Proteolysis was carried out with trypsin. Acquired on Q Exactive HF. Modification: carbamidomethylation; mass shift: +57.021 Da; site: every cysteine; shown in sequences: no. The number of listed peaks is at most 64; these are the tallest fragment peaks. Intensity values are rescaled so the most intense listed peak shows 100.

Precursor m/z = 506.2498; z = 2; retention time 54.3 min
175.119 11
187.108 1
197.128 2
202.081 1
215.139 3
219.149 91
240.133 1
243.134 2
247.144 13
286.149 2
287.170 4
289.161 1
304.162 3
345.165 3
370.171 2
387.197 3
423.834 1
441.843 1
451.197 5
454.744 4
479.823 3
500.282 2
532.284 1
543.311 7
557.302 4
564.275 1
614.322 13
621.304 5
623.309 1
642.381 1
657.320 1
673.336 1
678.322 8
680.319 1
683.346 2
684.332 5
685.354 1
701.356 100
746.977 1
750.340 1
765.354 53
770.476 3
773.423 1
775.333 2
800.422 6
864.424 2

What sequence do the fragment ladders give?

For precursor m/z 506.2498 and charge 2+: neutral mass 1010.485 Da.

The y ions, taken from the C-terminus, build up from water plus a proton (19.018):
y1 175.119: +156.101 = R
y2 304.162: +129.043 = E
y3 451.197: +147.035 = M(+15.99)
y4 564.275: +113.078 = L/I
y5 621.304: +57.029 = G
y6 678.322: +57.018 = G
y7 765.354: +87.032 = S
y8 864.424: +99.070 = V
Taking the last y ion from MH+ leaves 147.07 = F

Record: peptide FVSGGIM[Oxidation]ER, matched; mass 1010.486 Da, calculated. The steps do not tell L from I, so the letters chosen there are not shown by the ladders.

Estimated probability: 99%
Peak identities:
m/z 175.119: y1
m/z 187.108: int. VS
m/z 202.081: int. SGG
m/z 219.149: a2
m/z 247.144: b2
m/z 286.149: y2-H2O
m/z 304.162: y2
m/z 387.197: y3-CH4SO
m/z 451.197: y3
m/z 500.282: y4-CH4SO
m/z 557.302: y5-CH4SO
m/z 564.275: y4
m/z 614.322: y6-CH4SO
m/z 621.304: y5
m/z 678.322: y6
m/z 701.356: y7-CH4SO
m/z 765.354: y7
m/z 800.422: y8-CH4SO
m/z 864.424: y8